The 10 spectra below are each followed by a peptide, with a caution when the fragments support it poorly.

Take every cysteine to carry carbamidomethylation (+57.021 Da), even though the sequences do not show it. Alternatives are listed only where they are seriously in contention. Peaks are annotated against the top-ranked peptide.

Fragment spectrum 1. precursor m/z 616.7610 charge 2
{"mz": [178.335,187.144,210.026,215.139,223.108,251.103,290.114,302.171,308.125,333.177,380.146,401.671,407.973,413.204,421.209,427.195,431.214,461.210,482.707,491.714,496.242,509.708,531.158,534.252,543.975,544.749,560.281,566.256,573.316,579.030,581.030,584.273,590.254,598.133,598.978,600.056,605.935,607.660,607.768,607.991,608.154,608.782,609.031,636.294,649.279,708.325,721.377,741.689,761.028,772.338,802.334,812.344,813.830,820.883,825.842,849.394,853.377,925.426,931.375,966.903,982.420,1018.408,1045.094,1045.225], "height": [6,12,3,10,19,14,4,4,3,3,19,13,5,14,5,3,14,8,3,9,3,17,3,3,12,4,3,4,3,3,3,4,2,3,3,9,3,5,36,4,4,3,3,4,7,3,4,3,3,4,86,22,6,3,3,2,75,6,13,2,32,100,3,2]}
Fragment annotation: a2 223.108, b2 251.103, y3 333.177, b3 380.146, y7^2+ 427.195, y8-18^2+ 482.707, y8^2+ 491.714, y4 496.242, y7 853.377, y8 982.420
Proposed peptide: SYEPEMYGEK
Confidence: 90%
Calculated monoisotopic mass: 1231.5067 Da; Precursor mass error: +0.6 ppm; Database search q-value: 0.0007

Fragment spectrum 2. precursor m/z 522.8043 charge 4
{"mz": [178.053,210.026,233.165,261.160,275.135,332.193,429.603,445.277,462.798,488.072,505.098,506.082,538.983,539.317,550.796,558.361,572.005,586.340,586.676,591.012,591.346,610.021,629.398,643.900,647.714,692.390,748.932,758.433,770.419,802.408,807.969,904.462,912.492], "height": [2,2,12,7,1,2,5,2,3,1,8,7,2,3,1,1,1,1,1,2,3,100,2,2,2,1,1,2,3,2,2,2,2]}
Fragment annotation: a2 233.165, b2 261.160, y4 332.193, y13^3+ 429.603, y5 445.277, y10^2+ 462.798, y16^3+ 538.983, y16^3+ isotope 539.317, y6 558.361, y17^3+ 572.005, b17^3+ 586.340, b17^3+ isotope 586.676, y18^3+ 591.012, y18^3+ isotope 591.346, y19^3+ 610.021, y7 629.398, y13^2+ 643.900, y20^3+ 647.714, y15^2+ 758.433, b8 802.408, y16^2+ 807.969
Proposed peptide: FIGGVVNDPHKPVVAILGGAK
Confidence: 99%
Calculated monoisotopic mass: 2087.1891 Da; Precursor mass error: -0.5 ppm; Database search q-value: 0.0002

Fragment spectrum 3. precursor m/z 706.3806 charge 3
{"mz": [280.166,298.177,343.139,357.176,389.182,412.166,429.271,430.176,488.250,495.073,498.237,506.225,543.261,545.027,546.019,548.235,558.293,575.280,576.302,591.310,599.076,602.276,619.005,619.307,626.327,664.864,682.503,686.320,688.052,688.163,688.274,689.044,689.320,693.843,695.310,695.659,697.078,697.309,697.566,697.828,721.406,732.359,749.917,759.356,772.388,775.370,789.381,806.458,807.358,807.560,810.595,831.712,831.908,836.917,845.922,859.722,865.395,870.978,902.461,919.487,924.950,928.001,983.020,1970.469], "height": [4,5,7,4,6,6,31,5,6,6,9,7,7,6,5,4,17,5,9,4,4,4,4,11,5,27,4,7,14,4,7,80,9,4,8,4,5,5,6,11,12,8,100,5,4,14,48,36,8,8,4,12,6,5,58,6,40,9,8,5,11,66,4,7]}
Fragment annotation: int(NEL) 357.176, int(LTLT) 429.271, b4 506.225, a5 591.310, b5-17 602.276, y17^3+ 619.005, b5 619.307, y12^2+ 664.864, y13^2+ 721.406, y14^2+ 749.917, b7-17 772.388, y15^2+ 806.458, y16^2+ 870.978, y17-17^2+ 919.487, y17^2+ 928.001
Proposed peptide: YVNELGLPAYDAHVLTLTK
Confidence: 90%
Calculated monoisotopic mass: 2116.1205 Da; Precursor mass error: -0.2 ppm; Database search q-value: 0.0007

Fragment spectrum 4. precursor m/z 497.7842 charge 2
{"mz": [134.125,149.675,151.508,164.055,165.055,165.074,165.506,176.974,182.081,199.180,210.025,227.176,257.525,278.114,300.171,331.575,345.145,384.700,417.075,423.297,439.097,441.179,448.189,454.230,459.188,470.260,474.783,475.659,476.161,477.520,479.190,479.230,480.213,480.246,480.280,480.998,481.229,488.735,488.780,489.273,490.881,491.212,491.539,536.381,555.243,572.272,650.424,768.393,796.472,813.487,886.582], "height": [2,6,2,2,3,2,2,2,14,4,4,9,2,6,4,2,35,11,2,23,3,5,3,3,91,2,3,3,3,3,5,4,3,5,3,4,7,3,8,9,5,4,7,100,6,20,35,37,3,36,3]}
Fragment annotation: y1 182.081, a2 199.180, b2 227.176, int(NY) 278.114, y2 345.145, b4 423.297, y3-18 441.179, y3 459.188, precursor-18^2+ 488.780, precursor-17^2+ 489.273, b5 536.381, y4-17 555.243, y4 572.272, b6 650.424, y6 768.393, b7 813.487
Proposed peptide: LLPVINYY
Confidence: 99%
Calculated monoisotopic mass: 993.5535 Da; Precursor mass error: +0.3 ppm; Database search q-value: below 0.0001

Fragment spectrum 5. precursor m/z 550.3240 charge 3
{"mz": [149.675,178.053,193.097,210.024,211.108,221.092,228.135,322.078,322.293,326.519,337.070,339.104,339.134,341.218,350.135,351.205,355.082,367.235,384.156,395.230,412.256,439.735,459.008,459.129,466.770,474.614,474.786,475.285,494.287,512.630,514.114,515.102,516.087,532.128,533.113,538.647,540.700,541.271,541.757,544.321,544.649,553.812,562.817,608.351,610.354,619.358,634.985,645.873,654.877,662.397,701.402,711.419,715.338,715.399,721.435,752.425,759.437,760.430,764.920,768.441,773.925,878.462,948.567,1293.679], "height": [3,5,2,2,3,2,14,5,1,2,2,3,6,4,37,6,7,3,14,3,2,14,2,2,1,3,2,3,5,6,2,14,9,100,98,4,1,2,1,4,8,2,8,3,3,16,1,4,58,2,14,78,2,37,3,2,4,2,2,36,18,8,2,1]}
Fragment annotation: b2-17 211.108, b2 228.135, b3 341.218, y7^2+ 351.205, b4-17 395.230, b4 412.256, y14^3+ 474.614, b9^2+ 474.786, y10^2+ 494.287, y15^3+ 512.630, precursor-18^3+ 544.321, precursor-17^3+ 544.649, y11-18^2+ 553.812, y11^2+ 562.817, y12-18^2+ 610.354, y12^2+ 619.358, y13-18^2+ 645.873, y13^2+ 654.877, b6 662.397, y7 701.402, y14^2+ 711.419, y15-18^2+ 759.437, y15^2+ 768.441, b9 948.567
Proposed peptide: INIAIHTGKPGMVIGK
Confidence: 90%
Calculated monoisotopic mass: 1647.9494 Da; Precursor mass error: +0.4 ppm; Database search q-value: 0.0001

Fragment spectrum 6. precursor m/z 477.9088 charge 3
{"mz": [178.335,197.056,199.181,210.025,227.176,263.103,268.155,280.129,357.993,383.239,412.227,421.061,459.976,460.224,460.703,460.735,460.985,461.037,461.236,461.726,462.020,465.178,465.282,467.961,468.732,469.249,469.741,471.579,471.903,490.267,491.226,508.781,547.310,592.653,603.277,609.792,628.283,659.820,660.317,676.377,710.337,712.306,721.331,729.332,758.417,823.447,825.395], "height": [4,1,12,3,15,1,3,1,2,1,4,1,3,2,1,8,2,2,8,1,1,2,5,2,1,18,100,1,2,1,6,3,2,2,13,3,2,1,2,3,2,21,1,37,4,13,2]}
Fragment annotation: a2 199.181, b2 227.176, precursor-18^3+ 471.903, y5 547.310, y10^2+ 603.277, y11^2+ 659.820, y11^2+ isotope 660.317, y7 825.395
Proposed peptide: LIDHQDYAESLK
Confidence: 90%
Calculated monoisotopic mass: 1430.7042 Da; Precursor mass error: +0.3 ppm; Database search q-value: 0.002

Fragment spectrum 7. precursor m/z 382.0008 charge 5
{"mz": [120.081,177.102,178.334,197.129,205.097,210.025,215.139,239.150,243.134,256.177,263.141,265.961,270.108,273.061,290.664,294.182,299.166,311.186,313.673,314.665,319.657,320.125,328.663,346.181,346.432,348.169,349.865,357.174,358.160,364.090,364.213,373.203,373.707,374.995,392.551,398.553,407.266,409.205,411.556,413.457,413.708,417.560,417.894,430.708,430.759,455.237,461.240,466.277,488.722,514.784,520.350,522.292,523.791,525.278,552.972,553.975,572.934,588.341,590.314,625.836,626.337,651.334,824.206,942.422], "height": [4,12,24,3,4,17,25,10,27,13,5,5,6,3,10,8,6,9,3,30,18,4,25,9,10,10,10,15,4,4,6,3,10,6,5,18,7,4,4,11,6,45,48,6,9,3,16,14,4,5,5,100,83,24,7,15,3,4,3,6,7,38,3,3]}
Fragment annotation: b2-17^2+ 120.081, b2-17 239.150, b2 256.177, b5^2+ 263.141, int(PGD) 270.108, y8^3+ 311.186, b6-18^2+ 319.657, int(GFD) 320.125, b6^2+ 328.663, b7-18^2+ 348.169, b7^2+ 357.174, y10^3+ 398.553, y11^3+ 417.560, y11^3+ isotope 417.894, b8^2+ 430.708, y7^2+ 430.759, y12^3+ 461.240, y8^2+ 466.277, y9-18^2+ 514.784, y9^2+ 523.791, b5 525.278, y11^2+ 625.836, y11^2+ isotope 626.337
Proposed peptide: VRPGDMGFDAVHLNLHK
Confidence: 90%
Calculated monoisotopic mass: 1904.9679 Da; Precursor mass error: -0.2 ppm; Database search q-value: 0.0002

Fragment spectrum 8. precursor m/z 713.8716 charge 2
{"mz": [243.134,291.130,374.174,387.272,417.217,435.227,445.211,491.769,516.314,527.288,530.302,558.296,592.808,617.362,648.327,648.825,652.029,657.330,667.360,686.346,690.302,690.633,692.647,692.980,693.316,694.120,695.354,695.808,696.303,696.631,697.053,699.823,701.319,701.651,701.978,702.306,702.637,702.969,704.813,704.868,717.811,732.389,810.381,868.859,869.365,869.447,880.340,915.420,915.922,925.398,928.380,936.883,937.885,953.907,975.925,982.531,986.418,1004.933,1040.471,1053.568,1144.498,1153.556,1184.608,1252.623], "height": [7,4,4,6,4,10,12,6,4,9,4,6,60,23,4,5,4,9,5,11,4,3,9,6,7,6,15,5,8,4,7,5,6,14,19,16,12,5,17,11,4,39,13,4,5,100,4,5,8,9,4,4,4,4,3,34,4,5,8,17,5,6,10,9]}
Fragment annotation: b2 243.134, b3 374.174, y3 387.272, a4 417.217, y7^2+ 435.227, b4 445.211, y8^2+ 491.769, y4 516.314, y9^2+ 527.288, a5 530.302, b5 558.296, y10^2+ 592.808, y5 617.362, y11-18^2+ 648.327, y11-18^2+ isotope 648.825, y11^2+ 657.330, a6 667.360, b6 695.354, precursor-18^2+ 704.868, y6 732.389, b7 810.381, y7 869.447, y8 982.531, b9 1040.471, y9 1053.568, b10 1153.556, y10 1184.608, b11 1252.623
Proposed peptide: IEMALHDTEIVR
Confidence: 99%
Calculated monoisotopic mass: 1425.7286 Da; Precursor mass error: +0.0 ppm; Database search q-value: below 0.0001

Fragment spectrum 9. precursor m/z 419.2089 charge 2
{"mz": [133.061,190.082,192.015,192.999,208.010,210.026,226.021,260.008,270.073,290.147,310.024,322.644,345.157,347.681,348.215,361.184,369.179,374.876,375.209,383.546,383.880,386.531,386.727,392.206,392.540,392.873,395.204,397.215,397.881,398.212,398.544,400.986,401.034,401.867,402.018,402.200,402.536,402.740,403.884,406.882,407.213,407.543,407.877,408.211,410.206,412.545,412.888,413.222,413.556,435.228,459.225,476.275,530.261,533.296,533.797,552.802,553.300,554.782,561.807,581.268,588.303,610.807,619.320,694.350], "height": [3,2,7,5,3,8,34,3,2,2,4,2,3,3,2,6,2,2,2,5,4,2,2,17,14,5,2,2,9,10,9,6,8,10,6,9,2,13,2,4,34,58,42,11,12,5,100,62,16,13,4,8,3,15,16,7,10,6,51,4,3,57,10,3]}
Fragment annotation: y2 290.147, y3 361.184, precursor-18^2+ 410.206, b4-18 459.225, b5-18 530.261, y5-18 619.320
Proposed peptide: EAYLADR
Confidence: 80%

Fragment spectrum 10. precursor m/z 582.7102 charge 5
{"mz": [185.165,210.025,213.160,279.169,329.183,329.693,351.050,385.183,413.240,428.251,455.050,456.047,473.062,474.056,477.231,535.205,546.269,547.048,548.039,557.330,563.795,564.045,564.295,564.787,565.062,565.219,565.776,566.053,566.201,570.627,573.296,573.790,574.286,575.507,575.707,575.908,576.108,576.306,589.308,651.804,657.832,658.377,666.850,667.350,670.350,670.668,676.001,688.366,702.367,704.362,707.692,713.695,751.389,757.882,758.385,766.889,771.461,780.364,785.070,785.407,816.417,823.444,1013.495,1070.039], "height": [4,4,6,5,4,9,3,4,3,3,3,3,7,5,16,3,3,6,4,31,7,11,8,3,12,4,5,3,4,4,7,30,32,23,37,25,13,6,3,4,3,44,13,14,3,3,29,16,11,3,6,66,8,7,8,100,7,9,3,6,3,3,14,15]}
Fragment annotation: y5^2+ 279.169, y6^2+ 329.693, y5 557.330, b11^2+ 651.804, y6 658.377, b17^3+ 676.001, b18^3+ 713.695, b19^3+ 751.389, y7 771.461, b20^3+ 785.070, b20^3+ isotope 785.407, b17^2+ 1013.495, b18^2+ 1070.039
Proposed peptide: ETIHHPETDEIIIRPDELITPEIAK
Confidence: 60%

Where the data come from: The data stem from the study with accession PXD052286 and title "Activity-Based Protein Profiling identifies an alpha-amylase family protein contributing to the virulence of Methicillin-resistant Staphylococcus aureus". The sample originates from Staphylococcus aureus. Live cells labelled with biotinylated probes (2 µM) or DMSO, lysed in RIPA, streptavidin enrichment, on-bead trypsin digestion, C18 cleanup; nanoLC C18 60 min gradient, Orbitrap Exploris 480 DDA Top20; Proteome Discoverer 2.5. Sample details: strain: USA300 JE2; material: cells; medium: tryptic soy agar with 100 mM MgCl2; time: 24 h growth; extract: streptavidin enrichment of probe-labelled proteins. Proteolytic enzyme: trypsin. Fragmentation | CID.